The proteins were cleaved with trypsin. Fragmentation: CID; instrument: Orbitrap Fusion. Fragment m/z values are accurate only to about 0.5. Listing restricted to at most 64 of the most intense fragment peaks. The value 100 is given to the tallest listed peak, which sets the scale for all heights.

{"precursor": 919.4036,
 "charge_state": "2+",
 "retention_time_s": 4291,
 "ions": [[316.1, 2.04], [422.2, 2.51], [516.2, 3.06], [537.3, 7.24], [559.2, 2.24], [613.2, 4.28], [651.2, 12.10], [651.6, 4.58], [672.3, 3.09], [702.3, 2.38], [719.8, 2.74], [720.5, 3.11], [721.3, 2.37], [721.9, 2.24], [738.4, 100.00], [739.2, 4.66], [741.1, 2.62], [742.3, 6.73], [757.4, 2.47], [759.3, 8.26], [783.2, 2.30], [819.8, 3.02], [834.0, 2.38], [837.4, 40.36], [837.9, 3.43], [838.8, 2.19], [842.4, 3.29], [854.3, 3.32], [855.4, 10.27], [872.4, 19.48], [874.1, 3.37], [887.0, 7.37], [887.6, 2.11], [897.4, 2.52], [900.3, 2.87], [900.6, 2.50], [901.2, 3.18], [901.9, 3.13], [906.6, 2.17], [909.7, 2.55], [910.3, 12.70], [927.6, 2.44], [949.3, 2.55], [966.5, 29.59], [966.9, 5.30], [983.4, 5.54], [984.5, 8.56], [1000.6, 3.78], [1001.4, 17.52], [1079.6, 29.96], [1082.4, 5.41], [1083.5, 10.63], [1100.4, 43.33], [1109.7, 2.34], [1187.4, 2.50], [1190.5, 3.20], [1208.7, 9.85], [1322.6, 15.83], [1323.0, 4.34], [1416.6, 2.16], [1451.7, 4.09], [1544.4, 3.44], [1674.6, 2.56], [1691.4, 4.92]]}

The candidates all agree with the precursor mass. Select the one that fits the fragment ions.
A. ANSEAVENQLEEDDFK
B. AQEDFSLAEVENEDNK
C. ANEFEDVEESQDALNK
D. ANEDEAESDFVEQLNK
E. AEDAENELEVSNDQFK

Answer: E

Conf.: almost certain, 99%
Annotated peaks:
mz,ion
316.1,b3
422.2,y3
516.2,b5
537.3,y4
613.2,b6-NH3
651.2,y5
720.5,y6-H2O
738.4,y6
739.2,y6 iso1
742.3,b7-NH3
759.3,b7
837.4,y7
854.3,b8-H2O
855.4,b8-NH3
872.4,b8
910.3,prec-H2O^2
966.5,y8
983.4,b9-H2O
984.5,b9-NH3
1001.4,b9
1079.6,y9
1082.4,b10-H2O
1083.5,b10-NH3
1100.4,b10
1187.4,b11
1190.5,y10-H2O
1208.7,y10
1322.6,y11
1416.6,b13
1451.7,y12
1674.6,b15-NH3